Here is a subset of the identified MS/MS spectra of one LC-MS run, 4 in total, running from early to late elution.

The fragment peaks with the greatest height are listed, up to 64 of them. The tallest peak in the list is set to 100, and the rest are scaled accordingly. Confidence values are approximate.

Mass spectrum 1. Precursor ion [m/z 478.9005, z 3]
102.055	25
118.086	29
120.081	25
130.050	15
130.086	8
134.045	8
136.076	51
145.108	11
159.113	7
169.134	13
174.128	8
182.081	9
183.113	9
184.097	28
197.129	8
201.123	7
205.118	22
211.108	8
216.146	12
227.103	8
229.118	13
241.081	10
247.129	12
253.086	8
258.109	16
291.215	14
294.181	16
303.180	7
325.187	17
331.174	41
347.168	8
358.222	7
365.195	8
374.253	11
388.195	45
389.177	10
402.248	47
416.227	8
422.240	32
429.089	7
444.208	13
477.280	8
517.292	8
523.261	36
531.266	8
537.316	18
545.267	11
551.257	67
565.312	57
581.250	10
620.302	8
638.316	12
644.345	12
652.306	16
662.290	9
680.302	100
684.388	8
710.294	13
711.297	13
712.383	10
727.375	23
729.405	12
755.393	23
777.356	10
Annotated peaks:
y1 +V 118.086
y2 +S 205.118
y7 755.393
b1 +[iTRAQ4plex]-A 216.146
b2 +D 331.174
b3 +G 388.195
b4 +Y 551.257
b5 +E 680.302
b6 +P 777.356
y4-H2O 444.208
b5-H2O 662.290
a2 303.180
a4 523.261
a5 652.306
int PPV 294.181
int PVQ 325.187
int PPVQ 422.240
int PPVQES 638.316
imm. E 102.055
imm. Y 136.076
cleaved tag 145.108
Candidates, best first:
1. [iTRAQ4plex]-ADGYEPPVQESV: 99%
From protein: Small ribosomal subunit protein eS1 (RPS3A, P61247); Organism: Homo sapiens

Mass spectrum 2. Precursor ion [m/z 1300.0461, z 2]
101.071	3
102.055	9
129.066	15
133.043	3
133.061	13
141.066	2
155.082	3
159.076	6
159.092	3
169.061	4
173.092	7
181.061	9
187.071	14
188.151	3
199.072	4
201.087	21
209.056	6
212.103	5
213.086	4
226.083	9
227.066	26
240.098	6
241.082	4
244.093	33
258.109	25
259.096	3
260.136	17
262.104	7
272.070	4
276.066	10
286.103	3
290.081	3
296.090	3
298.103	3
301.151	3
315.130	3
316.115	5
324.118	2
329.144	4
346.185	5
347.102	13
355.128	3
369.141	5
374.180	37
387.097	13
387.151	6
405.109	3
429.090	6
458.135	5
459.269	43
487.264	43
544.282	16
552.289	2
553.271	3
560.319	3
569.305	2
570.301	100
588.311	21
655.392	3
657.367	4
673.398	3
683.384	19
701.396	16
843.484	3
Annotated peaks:
y1 +N 133.061
y2 +E 262.104
b1 +[iTRAQ4plex]-D 260.136
b2 +N 374.180
b3 +L 487.264
b4 +T 588.311
b5 +L 701.396
y2-H2O 244.093
y3-H2O 315.130
y3-NH3 316.115
b4-H2O 570.301
b5-H2O 683.384
a2 346.185
a3 459.269
a4 560.319
a5 673.398
int AG-CO 101.071
int AG 129.066
int SA-H2O 141.066
int SA 159.076
int GE-H2O 169.061
int AE-CO 173.092
int GE 187.071
int AE 201.087
int AGE-H2O 240.098
int AGE 258.109
int EC[Carbamidomethyl]-H2O 272.070
int C[Carbamidomethyl]D 276.066
int EC[Carbamidomethyl] 290.081
int AAEG 329.144
int C[Carbamidomethyl]DA 347.102
int EC[Carbamidomethyl]D-H2O 387.097
int AGEE 387.151
int EC[Carbamidomethyl]D 405.109
imm. E 102.055
imm. C(cam) 133.043
imm. W 159.092
Candidates, best first:
1. [iTRAQ4plex]-DNLTLWTSDSAGEEC[Carbamidomethyl]DAAEGAEN: 90%
From protein: 14-3-3 protein theta (YWHAQ, P27348); Organism: Homo sapiens

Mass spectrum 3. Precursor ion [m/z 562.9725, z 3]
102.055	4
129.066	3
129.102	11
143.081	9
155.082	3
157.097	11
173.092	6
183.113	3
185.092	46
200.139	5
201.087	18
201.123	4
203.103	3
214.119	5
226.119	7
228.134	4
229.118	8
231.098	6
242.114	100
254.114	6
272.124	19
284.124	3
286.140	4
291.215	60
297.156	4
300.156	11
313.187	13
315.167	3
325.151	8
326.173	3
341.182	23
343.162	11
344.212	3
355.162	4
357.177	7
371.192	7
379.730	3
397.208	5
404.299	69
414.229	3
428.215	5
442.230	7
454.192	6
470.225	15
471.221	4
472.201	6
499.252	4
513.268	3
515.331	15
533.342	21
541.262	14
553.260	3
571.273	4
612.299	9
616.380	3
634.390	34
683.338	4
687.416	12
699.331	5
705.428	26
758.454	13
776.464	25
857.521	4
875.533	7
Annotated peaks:
y1 +K[iTRAQ4plex] 291.215
y2 +I 404.299
y3 +E 533.342
y4 +T 634.390
y5 +A 705.428
y6 +A 776.464
y7 +V 875.533
b2 +[Acetyl]-AA 185.092
b3 +G 242.114
b4 +V 341.182
b5 +E 470.225
b6 +A 541.262
b7 +A 612.299
b8 +A 683.338
y3-H2O 515.331
y4-H2O 616.380
y5-H2O 687.416
y5-H2O²⁺ 344.212
y6-H2O 758.454
y6-H2O²⁺ 379.730
y7-H2O 857.521
a2 157.097
a3 214.119
a4 313.187
a5 442.230
a6 513.268
int AG 129.066
int AA 143.081
int AT-H2O 155.082
int AT 173.092
int EA 201.087
int VE-CO 201.123
int TE-CO 203.103
int AGV 228.134
int VE 229.118
int TE 231.098
int EAA-H2O 254.114
int EAA 272.124
int GVE 286.140
int VEA 300.156
int EAAA 343.162
int AGVE 357.177
int VEAA 371.192
imm. E 102.055
Candidates, best first:
1. [Acetyl]-AAGVEAAAEVAATEIK[iTRAQ4plex]: 99%
From protein: Heterogeneous nuclear ribonucleoprotein M (HNRNPM, P52272); Organism: Homo sapiens

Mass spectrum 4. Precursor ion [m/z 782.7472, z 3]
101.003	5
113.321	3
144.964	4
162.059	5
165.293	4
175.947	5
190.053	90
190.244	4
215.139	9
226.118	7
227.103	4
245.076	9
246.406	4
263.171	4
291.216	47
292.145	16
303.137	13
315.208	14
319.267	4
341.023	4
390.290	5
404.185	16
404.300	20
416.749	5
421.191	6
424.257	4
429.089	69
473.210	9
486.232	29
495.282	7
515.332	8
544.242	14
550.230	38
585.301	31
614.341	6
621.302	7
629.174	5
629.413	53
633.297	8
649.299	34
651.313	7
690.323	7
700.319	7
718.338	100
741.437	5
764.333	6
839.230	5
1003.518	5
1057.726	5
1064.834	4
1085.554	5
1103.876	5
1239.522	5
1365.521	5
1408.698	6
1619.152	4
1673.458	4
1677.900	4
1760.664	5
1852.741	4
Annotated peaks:
y1 +K[iTRAQ4plex] 291.216
y2 +L 404.300
y4 +PQ 629.413
y4²⁺ 315.208
b1 +[Acetyl]-M[Oxidation] 190.053
b2 +I 303.137
b3 +T 404.185
b6 +SAA 633.297
b7 +G 690.323
b10 +IIS 1003.518
y3-NH3 515.332
y5-NH3 741.437
b4-H2O 473.210
b5-H2O 544.242
a1 162.059
Candidates, best first:
1. [Acetyl]-M[Oxidation]ITSAAGIISLLDEDEPQLK[iTRAQ4plex]: 90%
From protein: 26S proteasome non-ATPase regulatory subunit 1 (PSMD1, Q99460); Organism: Homo sapiens

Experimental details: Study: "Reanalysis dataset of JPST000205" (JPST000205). The analysed material came from Homo sapiens. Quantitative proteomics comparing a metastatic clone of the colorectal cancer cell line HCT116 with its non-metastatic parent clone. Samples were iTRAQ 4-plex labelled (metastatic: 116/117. Experimental condition: strain: HCT116; material: cells; health: colorectal cancer; itraq mix: metastatic clone (116, 117) vs non-metastatic parent clone (114, 115). The sample was digested using trypsin. The spectra were recorded on LTQ Orbitrap Velos.